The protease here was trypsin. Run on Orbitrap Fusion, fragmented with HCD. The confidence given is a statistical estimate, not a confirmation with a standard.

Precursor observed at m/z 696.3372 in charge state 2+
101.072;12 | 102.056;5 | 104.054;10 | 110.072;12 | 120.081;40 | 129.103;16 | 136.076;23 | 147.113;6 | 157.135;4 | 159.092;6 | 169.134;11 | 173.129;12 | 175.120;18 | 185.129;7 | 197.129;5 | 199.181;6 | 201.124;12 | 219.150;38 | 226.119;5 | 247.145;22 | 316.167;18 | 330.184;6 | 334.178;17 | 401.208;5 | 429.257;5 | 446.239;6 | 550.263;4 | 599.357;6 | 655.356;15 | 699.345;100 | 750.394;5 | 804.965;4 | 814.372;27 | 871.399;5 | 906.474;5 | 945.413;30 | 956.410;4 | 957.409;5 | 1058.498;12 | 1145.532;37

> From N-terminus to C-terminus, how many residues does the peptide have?
It contains 12 residues.

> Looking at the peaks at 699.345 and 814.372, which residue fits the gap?
Gap 115.027: aspartate (D), residue mass 115.027.

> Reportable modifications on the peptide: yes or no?
No.

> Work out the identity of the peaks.
ion	m/z
Imm-E	102.056
Imm-M	104.054
Imm-F	120.081
int. SL-28	173.129
y1	175.120
int. SL	201.124
a2	219.150
b2	247.145
b3-18	316.167
b3	334.178
y6	699.345
y7	814.372
y8	945.413
y9	1058.498
y10	1145.532

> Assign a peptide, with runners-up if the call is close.
VFSLMDPNSPER (99%)

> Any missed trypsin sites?
No, none.

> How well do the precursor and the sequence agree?
m/z (calc) = 696.3348; error = +3.4 ppm.

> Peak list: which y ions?
y1, y6, y7, y8, y9 and y10.